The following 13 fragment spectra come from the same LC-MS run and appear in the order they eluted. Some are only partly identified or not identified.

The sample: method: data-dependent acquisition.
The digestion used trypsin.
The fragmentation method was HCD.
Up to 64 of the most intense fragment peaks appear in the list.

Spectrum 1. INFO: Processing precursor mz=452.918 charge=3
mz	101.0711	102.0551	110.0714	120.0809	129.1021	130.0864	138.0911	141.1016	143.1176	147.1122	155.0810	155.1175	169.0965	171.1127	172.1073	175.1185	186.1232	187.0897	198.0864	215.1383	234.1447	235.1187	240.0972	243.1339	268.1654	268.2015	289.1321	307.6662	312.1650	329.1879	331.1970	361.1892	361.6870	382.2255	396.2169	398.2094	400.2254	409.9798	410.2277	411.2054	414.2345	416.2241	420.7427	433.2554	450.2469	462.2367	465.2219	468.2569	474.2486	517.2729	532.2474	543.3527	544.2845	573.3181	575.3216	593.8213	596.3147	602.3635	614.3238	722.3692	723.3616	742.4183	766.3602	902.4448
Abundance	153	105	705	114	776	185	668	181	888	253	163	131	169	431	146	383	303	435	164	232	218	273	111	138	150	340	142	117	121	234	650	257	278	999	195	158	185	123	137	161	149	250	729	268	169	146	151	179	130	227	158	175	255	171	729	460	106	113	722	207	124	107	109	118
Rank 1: AVVK[Carbamidomethyl]C[Carbamidomethyl]KPTSPGR - 75%
Fragment matches: 175.12 y1 +R | 329.19 y3 +PG | 416.22 y4 +S | 517.27 y5 +T | 614.32 y6 +P | 307.67 y6++ | 742.42 y7 +K | 902.44 y8 +C[Carbamidomethyl] | 544.28 y9++ +K[Carbamidomethyl] | 593.82 y10++ +V | 396.22 y10+++ | 171.11 b2 +AV | 420.74 b7++ | 312.17 y3-NH3 | 398.21 y4-H2O | 596.31 y6-H2O | 143.12 a2 | 414.23 int KPTS | 474.25 int K[Carbamidomethyl]C[Carbamidomethyl]K | 573.32 int VK[Carbamidomethyl]C[Carbamidomethyl]K

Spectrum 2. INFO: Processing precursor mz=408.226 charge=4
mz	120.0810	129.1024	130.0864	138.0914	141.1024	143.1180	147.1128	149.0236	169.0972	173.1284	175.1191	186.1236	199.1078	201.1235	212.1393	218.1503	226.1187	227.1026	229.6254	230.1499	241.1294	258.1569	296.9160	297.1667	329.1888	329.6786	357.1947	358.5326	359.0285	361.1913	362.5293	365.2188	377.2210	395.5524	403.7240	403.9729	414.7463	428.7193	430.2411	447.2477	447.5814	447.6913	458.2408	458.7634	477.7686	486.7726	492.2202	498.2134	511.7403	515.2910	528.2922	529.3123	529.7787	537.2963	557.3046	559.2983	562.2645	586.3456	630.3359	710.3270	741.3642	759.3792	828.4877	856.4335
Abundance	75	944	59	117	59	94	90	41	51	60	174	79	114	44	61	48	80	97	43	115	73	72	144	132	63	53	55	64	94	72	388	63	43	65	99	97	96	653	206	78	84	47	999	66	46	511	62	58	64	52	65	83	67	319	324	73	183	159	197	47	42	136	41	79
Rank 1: TRAEVTGSGK[Carbamidomethyl]KPWR - 70%
Fragment matches: 175.12 y1 +R | 586.35 y4 +KPW | 828.49 y6 +GK[Carbamidomethyl] | 414.75 y6++ | 486.77 y8++ +GS | 537.30 y9++ +T | 358.53 y9+++ | 258.16 b2 +TR | 329.19 b3 +A | 458.24 b4 +E | 229.63 b4++ | 557.30 b5 +V | 329.68 b6++ +T | 477.77 y8-H2O++ | 528.29 y9-H2O++ | 241.13 b2-NH3 | 430.24 a4 | 529.31 a5 | 403.72 prec-H2O++++ | 403.97 prec-NH3++++

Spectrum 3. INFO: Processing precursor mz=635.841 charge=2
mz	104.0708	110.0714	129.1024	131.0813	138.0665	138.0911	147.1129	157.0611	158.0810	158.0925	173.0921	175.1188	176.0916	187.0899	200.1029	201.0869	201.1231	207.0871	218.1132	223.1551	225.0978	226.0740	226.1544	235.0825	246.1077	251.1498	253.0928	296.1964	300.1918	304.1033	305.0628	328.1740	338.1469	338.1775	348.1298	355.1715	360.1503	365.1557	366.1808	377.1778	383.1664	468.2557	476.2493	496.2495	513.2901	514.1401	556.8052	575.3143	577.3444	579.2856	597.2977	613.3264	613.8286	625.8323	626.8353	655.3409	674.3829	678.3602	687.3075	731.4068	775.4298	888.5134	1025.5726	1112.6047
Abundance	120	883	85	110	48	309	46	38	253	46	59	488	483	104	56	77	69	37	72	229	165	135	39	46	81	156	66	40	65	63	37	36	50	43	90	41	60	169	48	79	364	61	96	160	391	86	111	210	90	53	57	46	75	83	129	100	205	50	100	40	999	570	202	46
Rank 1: [Carbamidomethyl]-TSHITVVVSDR - 85%
Fragment matches: 175.12 y1 +R | 377.18 y3 +SD | 476.25 y4 +V | 575.31 y5 +V | 674.38 y6 +V | 775.43 y7 +T | 888.51 y8 +I | 1025.57 y9 +H | 513.29 y9++ | 1112.60 y10 +S | 556.81 y10++ | 246.11 b2 +[Carbamidomethyl]-TS | 383.17 b3 +H | 496.25 b4 +I | 597.30 b5 +T | 158.09 y1-NH3 | 360.15 y3-NH3 | 365.16 b3-H2O | 579.29 b5-H2O | 678.36 b6-H2O | 131.08 a1 | 218.11 a2 | 355.17 a3 | 468.26 a4 | 626.84 prec-H2O++ | 201.12 int TV | 207.09 int SH-H2O | 223.16 int HI-CO | 225.10 int SH | 251.15 int HI | 300.19 int TVV | 110.07 Imm-H

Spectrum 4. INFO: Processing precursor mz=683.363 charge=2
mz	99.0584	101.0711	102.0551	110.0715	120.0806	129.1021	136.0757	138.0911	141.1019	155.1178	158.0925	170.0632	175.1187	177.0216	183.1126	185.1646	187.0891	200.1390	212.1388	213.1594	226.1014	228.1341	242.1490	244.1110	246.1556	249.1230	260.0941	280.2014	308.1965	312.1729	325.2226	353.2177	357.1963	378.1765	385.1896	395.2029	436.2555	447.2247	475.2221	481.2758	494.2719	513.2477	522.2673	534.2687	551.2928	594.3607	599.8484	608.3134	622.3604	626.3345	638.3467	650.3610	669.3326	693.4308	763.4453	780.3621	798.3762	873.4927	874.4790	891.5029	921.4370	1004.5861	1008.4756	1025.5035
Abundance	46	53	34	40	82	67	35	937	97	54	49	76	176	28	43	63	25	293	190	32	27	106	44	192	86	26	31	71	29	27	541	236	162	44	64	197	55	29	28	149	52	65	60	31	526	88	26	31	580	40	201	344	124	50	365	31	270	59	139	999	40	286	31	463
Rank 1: METIAKH[Oxidation]RHAR - 20%; METIAKHRH[Oxidation]AR - 20%
These differ only in where the modification sits.
Fragment matches (best match): 175.12 y1 +R | 246.16 y2 +A | 891.50 y7 | 1004.59 y8 +I | 475.22 b4 | 158.09 y1-NH3 | 874.48 y7-NH3 | 447.22 a4 | 102.06 Imm-E | 110.07 Imm-H

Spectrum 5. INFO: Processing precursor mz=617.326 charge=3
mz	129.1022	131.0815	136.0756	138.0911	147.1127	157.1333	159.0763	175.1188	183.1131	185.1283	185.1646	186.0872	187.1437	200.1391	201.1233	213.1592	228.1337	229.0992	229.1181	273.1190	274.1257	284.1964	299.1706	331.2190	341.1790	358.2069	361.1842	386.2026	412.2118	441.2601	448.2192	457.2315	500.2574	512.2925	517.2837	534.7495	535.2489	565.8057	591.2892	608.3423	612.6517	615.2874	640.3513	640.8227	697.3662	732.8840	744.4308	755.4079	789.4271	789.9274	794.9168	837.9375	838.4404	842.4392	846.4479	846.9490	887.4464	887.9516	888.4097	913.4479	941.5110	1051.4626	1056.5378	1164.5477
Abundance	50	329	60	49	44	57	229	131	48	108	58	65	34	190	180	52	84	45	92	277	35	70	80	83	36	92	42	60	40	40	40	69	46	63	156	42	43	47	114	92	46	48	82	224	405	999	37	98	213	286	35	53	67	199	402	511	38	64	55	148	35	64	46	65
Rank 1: NRGLAQGTDVSFGT[Dehydrated]FGLK - 20%; NRGLAQGTDVS[Dehydrated]FGTFGLK - 10%
These differ only in where the modification sits.
Fragment matches (best match): 147.11 y1 +K | 838.44 y8 | 441.26 b4 | 512.29 b5 +A | 640.35 b6 +Q | 697.37 b7 +G | 913.45 b9 +TD | 457.23 b9++ | 129.10 y1-H2O | 448.22 b9-H2O++ | 615.29 b12-NH3++

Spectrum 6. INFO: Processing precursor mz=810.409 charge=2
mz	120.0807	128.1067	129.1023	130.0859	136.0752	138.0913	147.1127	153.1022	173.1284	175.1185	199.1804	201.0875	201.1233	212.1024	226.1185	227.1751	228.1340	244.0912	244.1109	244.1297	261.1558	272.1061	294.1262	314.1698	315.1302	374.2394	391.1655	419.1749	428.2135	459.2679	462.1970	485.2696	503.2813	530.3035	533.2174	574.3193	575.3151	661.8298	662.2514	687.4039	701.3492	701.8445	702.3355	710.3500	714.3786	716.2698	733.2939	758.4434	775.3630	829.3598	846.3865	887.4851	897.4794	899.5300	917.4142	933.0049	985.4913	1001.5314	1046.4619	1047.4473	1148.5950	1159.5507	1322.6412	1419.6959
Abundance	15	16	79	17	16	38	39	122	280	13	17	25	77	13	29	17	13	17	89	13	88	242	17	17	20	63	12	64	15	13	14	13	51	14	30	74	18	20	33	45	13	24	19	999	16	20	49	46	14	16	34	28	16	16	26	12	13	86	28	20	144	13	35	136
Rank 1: TVPM[Carbamidomethyl]FNDALAELNK - 60%; TVPMFND[Carbamidomethyl]ALAELNK - 15%
These differ only in where the modification sits.
Fragment matches (best match): 147.11 y1 +K | 261.16 y2 +N | 374.24 y3 +L | 503.28 y4 +E | 574.32 y5 +A | 687.40 y6 +L | 758.44 y7 +A | 1322.64 y11 | 661.83 y11++ | 1419.70 y12 +P | 710.35 y12++ | 201.12 b2 +TV | 129.10 y1-H2O | 130.09 y1-NH3 | 244.13 y2-NH3 | 485.27 y4-H2O | 701.35 y12-H2O++ | 173.13 a2 | 201.09 int AE | 228.13 int LN | 314.17 int LAE | 428.21 int AELN | 733.29 int PM[Carbamidomethyl]FNDA | 120.08 Imm-F

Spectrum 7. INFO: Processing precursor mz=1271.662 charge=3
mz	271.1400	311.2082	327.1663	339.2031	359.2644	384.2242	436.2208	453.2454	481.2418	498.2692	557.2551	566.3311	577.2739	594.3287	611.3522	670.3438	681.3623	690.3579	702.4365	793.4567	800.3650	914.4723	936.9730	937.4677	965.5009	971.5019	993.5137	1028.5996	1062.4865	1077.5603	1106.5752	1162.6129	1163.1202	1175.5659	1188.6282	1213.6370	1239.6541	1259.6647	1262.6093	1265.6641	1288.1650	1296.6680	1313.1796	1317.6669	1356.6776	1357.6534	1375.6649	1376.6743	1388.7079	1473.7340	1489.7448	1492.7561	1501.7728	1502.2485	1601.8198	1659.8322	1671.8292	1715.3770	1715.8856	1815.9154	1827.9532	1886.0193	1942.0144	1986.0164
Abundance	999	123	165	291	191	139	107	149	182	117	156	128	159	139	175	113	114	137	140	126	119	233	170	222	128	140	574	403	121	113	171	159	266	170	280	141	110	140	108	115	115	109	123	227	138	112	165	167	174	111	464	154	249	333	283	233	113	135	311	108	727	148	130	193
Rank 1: GNVINLSLGFSH[Carbamidomethyl]PVDHQLPAGITAEC[Carbamidomethyl]PTQTEIVLK - 20%; GNVINLSLGFSHPVDH[Carbamidomethyl]QLPAGITAEC[Carbamidomethyl]PTQTEIVLK - 10%
These differ only in where the modification sits.
Fragment matches (best match): 359.26 y3 +VLK | 702.44 y6 +TEI | 1028.60 y9 +PTQ | 1188.63 y10 +C[Carbamidomethyl] | 1317.67 y11 +E | 1388.71 y12 +A | 1489.74 y13 +T | 1827.95 y17 | 914.47 y17++ | 1501.77 y27++ | 1601.82 y29++ +SL | 1715.38 y31++ +NL | 271.14 b3 +GNV | 384.22 b4 +I | 498.27 b5 +N | 611.35 b6 +L | 1296.67 b12 | 936.97 b17++ | 1986.02 b18 +L | 993.51 b18++ | 1077.56 b20++ +PA | 1162.61 b22++ +GI | 1313.18 b25++ +TAE | 1492.76 y27-H2O++ | 481.24 b5-NH3 | 594.33 b6-NH3 | 681.36 b7-NH3 | 793.46 b8-H2O | 1239.65 b24-H2O++ | 1265.66 prec-H2O+++ | 327.17 int PTQ | 339.20 int QLP | 557.26 int PTQTE | 577.27 int PVDHQ | 670.34 int PTQTEI | 690.36 int PVDHQL | 937.47 b17++ isotope | 1163.12 b22++ isotope | 1715.89 y31++ isotope

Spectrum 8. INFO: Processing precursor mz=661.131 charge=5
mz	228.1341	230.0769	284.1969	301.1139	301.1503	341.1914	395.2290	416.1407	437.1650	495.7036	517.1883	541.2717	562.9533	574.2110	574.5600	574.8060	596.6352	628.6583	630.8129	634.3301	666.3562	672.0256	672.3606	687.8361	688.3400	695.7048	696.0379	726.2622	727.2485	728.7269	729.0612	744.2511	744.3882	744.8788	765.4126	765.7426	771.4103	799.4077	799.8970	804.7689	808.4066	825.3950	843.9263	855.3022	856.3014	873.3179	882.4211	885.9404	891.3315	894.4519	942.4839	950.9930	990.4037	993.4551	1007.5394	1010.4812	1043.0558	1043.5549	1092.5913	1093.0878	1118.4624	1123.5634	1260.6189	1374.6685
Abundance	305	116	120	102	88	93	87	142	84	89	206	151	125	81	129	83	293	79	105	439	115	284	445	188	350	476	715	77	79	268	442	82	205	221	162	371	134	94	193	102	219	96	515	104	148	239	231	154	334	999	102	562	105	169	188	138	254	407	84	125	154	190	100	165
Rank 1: DANDTGSTEVQVALLTAQINHLQGHFAEH[Carbamidomethyl]K - 65%
Fragment matches: 341.19 y2 +H[Carbamidomethyl]K | 541.27 y4 +AE | 688.34 y5 +F | 825.40 y6 +H | 882.42 y7 +G | 1010.48 y8 +Q | 1123.56 y9 +L | 1260.62 y10 +H | 630.81 y10++ | 1374.67 y11 +N | 687.84 y11++ | 808.41 y13++ +QI | 843.93 y14++ +A | 562.95 y14+++ | 894.45 y15++ +T | 596.64 y15+++ | 950.99 y16++ +L | 634.33 y16+++ | 1007.54 y17++ +L | 672.03 y17+++ | 1043.06 y18++ +A | 695.70 y18+++ | 1092.59 y19++ +V | 728.73 y19+++ | 771.41 y20+++ +Q | 301.11 b3 +DAN | 416.14 b4 +D | 517.19 b5 +T | 574.21 b6 +G | 891.33 b9 +STE | 990.40 b10 +V | 1118.46 b11 +Q | 993.46 y8-NH3 | 799.41 y13-H2O++ | 799.90 y13-NH3++ | 885.94 y15-NH3++ | 942.48 y16-NH3++ | 873.32 b9-H2O | 228.13 int VQ | 230.08 int ND | 284.20 int VAL | 301.15 int TAQ | 672.36 y17+++ isotope | 696.04 y18+++ isotope | 729.06 y19+++ isotope | 1043.55 y18++ isotope | 1093.09 y19++ isotope

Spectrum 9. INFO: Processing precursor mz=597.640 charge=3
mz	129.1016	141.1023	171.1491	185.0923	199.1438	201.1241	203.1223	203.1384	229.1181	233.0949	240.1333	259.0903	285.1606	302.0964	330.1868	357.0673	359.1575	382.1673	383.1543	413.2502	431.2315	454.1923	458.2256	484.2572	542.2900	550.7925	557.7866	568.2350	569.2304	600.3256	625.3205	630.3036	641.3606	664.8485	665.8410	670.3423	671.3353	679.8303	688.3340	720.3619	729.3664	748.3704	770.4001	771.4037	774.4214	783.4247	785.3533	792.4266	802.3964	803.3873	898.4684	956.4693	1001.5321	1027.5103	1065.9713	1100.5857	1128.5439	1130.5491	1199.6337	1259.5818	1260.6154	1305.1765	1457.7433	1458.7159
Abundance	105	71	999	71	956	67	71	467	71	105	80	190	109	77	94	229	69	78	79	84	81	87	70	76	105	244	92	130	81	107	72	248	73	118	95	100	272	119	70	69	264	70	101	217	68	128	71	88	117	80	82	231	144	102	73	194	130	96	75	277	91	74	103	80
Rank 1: VVMTADAVK[Carbamidomethyl]QVEEMLA - 70%
Fragment matches: 203.14 y2 +LA | 199.14 b2 +VV | 330.19 b3 +M | 431.23 b4 +T | 688.33 b7 +ADA | 1100.59 b10 +VK[Carbamidomethyl]Q | 550.79 b10++ | 1199.63 b11 +V | 600.33 b11++ | 664.85 b12++ +E | 1457.74 b13 +E | 729.37 b13++ | 484.26 b5-H2O | 720.36 b13-H2O++ | 171.15 a2 | 201.12 int VE-CO | 229.12 int VE | 233.09 int MT | 259.09 int EE | 359.16 int TADA | 413.25 int VK[Carbamidomethyl]Q | 542.29 int K[Carbamidomethyl]QVE

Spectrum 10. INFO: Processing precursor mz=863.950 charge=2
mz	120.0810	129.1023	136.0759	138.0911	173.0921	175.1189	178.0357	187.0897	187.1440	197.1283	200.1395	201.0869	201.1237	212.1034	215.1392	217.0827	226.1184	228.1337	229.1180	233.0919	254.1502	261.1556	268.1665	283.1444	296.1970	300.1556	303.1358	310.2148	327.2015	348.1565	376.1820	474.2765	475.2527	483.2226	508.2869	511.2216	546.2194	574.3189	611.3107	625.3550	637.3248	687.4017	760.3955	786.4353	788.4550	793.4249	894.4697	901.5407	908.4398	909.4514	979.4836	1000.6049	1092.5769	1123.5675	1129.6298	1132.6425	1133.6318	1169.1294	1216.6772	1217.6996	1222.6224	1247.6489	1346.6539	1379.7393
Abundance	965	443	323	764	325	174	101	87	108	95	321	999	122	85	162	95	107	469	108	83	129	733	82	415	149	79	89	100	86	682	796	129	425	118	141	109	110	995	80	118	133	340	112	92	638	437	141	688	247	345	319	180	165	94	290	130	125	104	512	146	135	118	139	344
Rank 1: AEFYSEVLTIVVD[Carbamidomethyl]GK - 15%; AEFYSEVLTIVVDGK[Carbamidomethyl] - 10%
These differ only in where the modification sits.
Fragment matches (best match): 376.18 y3 +D[Carbamidomethyl]GK | 475.25 y4 +V | 574.32 y5 +V | 687.40 y6 +I | 788.46 y7 +T | 901.54 y8 +L | 1000.60 y9 +V | 1216.68 y11 +SE | 1379.74 y12 +Y | 201.09 b2 +AE | 348.16 b3 +F | 511.22 b4 +Y | 129.10 y1-H2O | 173.09 a2 | 483.22 a4 | 187.14 int LT-CO | 197.13 int LT-H2O | 201.12 int EV-CO | 215.14 int LT | 217.08 int SE | 229.12 int EV | 120.08 Imm-F | 136.08 Imm-Y

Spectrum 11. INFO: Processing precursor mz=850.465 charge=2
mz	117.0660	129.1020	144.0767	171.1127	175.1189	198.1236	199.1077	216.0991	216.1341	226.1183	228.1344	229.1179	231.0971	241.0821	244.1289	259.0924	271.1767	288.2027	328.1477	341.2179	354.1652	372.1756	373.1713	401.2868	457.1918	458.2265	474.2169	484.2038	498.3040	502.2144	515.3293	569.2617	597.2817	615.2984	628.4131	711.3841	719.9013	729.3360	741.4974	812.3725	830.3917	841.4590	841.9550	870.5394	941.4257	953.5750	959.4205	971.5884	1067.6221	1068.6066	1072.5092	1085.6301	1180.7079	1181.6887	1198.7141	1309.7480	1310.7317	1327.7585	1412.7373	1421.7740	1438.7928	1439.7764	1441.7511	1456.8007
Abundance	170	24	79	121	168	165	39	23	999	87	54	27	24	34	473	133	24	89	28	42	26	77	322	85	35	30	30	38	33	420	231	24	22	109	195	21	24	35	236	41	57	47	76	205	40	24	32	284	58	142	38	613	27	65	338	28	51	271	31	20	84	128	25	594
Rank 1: [Carbamidomethyl]-SVEELNTELLNLLR - 65%
Fragment matches: 175.12 y1 +R | 288.20 y2 +L | 401.29 y3 +L | 515.33 y4 +N | 628.41 y5 +L | 741.50 y6 +L | 870.54 y7 +E | 971.59 y8 +T | 1085.63 y9 +N | 1198.71 y10 +L | 1327.76 y11 +E | 1456.80 y12 +E | 244.13 b2 +[Carbamidomethyl]-SV | 373.17 b3 +E | 502.21 b4 +E | 615.30 b5 +L | 729.34 b6 +N | 830.39 b7 +T | 1072.51 b9 +EL | 1412.74 b12 +LNL | 271.18 y2-NH3 | 498.30 y4-NH3 | 953.58 y8-H2O | 1067.62 y9-H2O | 1068.61 y9-NH3 | 1180.71 y10-H2O | 1181.69 y10-NH3 | 1309.75 y11-H2O | 1310.73 y11-NH3 | 1438.79 y12-H2O | 1439.78 y12-NH3 | 719.90 y12-H2O++ | 226.12 b2-H2O | 484.20 b4-H2O | 597.28 b5-H2O | 812.37 b7-H2O | 941.43 b8-H2O | 117.07 a1 | 216.13 a2 | 474.22 a4 | 841.46 prec-H2O++ | 841.96 prec-NH3++ | 216.10 int NT | 228.13 int LN | 229.12 int VE | 231.10 int TE | 241.08 int EE-H2O | 259.09 int EE | 341.22 int LLN | 354.17 int EEL-H2O | 372.18 int EEL | 458.23 int ELNT

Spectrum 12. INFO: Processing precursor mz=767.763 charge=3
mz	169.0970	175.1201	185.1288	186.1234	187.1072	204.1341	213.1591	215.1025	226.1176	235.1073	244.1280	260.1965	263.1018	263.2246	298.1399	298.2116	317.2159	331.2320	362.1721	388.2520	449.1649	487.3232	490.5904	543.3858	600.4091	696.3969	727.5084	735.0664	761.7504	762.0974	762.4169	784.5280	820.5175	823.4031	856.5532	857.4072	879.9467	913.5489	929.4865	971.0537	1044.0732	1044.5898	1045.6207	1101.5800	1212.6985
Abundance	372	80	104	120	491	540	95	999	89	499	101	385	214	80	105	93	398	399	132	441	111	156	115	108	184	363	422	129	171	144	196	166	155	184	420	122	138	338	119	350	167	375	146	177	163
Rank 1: VDFDADKLK[Carbamidomethyl]ENLEALLVALK - 10%; VDFDADK[Carbamidomethyl]LKENLEALLVALK - 10%; VDFDAD[Carbamidomethyl]KLKENLEALLVALK - 5%; VDFD[Carbamidomethyl]ADKLKENLEALLVALK - 5%
These differ only in where the modification sits.
Fragment matches (best match): 260.20 y2 +LK | 331.23 y3 +A | 543.39 y5 +LV | 727.51 y7 +AL | 856.55 y8 +E | 1212.70 y11 +ENL | 1044.07 y18++ | 696.40 y18+++ | 215.10 b2 +VD | 362.17 b3 +F | 823.40 b14++ | 879.95 b15++ +L | 187.11 a2 | 761.75 prec-H2O+++ | 762.10 prec-NH3+++ | 298.21 int ALL | 449.16 int DFDA

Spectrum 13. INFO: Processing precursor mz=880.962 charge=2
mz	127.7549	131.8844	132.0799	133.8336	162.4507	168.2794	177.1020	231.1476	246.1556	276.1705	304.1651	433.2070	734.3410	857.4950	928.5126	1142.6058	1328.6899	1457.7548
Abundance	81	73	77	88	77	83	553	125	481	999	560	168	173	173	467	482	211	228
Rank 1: [Carbamidomethyl]-FVESVDVAVNLGIDAR - 35%
Fragment matches: 246.16 y2 +AR | 857.50 y8 | 928.51 y9 +A | 1142.61 y11 +DV | 1457.75 y14 +ESV | 304.17 b2 +[Carbamidomethyl]-FV | 433.21 b3 +E | 734.34 b6 +SVD | 177.10 a1 | 276.17 a2